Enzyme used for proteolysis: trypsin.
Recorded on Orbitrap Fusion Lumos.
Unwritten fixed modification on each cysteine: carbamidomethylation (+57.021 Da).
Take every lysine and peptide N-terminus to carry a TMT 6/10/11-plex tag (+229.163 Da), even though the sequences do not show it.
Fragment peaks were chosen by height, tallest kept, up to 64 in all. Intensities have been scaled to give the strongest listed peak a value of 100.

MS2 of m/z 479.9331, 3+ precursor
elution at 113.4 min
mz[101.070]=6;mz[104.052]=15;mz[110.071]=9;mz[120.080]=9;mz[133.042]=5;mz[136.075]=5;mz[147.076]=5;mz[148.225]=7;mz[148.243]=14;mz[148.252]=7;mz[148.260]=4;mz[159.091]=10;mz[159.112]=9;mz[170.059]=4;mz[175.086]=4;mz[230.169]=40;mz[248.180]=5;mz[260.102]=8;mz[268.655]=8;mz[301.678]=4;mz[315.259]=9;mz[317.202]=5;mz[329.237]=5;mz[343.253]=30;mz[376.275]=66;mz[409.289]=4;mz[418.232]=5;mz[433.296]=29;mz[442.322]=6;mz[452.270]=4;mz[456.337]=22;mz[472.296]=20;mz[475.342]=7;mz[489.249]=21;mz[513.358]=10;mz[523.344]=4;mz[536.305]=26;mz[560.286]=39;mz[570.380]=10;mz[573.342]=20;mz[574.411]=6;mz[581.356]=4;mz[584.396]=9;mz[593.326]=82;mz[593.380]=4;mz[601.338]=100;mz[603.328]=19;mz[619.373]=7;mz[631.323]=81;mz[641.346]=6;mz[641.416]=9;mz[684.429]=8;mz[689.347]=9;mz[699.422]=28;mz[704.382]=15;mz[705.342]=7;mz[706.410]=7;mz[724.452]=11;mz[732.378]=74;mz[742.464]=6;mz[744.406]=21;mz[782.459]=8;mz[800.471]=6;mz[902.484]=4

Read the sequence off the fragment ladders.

With m/z 479.9331 and charge 3+, the precursor has a neutral mass of 1436.777 Da.

Beginning at water plus a proton (19.018), read the y ions from the C-terminus:
y1 376.275: +357.257 = K(+229.16)
y2 536.305: +160.030 = C(+57.02)
y3 593.326: +57.021 = G
y4 706.410: +113.084 = L/I
Last y ion to MH+: 731.37 = an unresolved gap

b series | from N-terminus | start H+ (1.007):
b1 343.253: +342.246 = L/I with the terminal +229.16
b2 472.296: +129.043 = E
b3 601.338: +129.042 = E
b4 732.378: +131.040 = M
b6 902.484: +170.106 = a mass that would fit A + V, or G + L/I
Difference between MH+ less water and the last b ion: 517.29 = a mass that would fit C(+57.02) + K(+229.16)

Match = LEEMLGCK, mass (calc.) = 1436.777 Da. Note that the steps do not separate L from I.

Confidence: confident
Fragment matches: y1 (376.28) | y2 (536.31) | y2++ (268.66) | y3 (593.33) | y4 (706.41) | b1 (343.25) | b2 (472.30) | b3 (601.34) | b4 (732.38) | b6 (902.48) | a1 (315.26) | a3 (573.34) | a4 (704.38) | M immonium (104.05) | C(cam) immonium (133.04) | whole tag (230.17)